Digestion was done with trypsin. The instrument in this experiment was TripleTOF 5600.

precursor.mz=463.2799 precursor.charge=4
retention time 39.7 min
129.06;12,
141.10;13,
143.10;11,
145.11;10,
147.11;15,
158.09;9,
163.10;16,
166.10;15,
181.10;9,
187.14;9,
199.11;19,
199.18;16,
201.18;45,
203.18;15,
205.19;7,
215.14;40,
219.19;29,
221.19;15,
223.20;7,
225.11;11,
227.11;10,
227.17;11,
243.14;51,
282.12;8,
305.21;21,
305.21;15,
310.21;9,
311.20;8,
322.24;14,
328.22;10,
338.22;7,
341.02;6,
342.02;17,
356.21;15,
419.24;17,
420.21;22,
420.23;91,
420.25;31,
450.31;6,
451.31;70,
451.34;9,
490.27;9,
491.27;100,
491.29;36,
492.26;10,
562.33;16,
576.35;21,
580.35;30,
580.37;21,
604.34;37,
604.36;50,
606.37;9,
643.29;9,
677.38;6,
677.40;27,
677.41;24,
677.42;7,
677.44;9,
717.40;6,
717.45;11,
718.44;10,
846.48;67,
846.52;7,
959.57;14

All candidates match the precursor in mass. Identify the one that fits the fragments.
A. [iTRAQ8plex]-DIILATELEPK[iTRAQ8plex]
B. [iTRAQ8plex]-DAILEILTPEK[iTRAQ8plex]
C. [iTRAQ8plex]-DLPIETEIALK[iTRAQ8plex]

The peptide is [iTRAQ8plex]-DAILEILTPEK[iTRAQ8plex] (B).

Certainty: secure
Fragment annotation: 451.31 y1, 580.37 y2, 677.41 y3, 420.23 b1, 491.27 b2, 604.36 b3, 717.45 b4, 846.48 b5, 959.57 b6, 356.21 internal ILE, 305.21 intact tag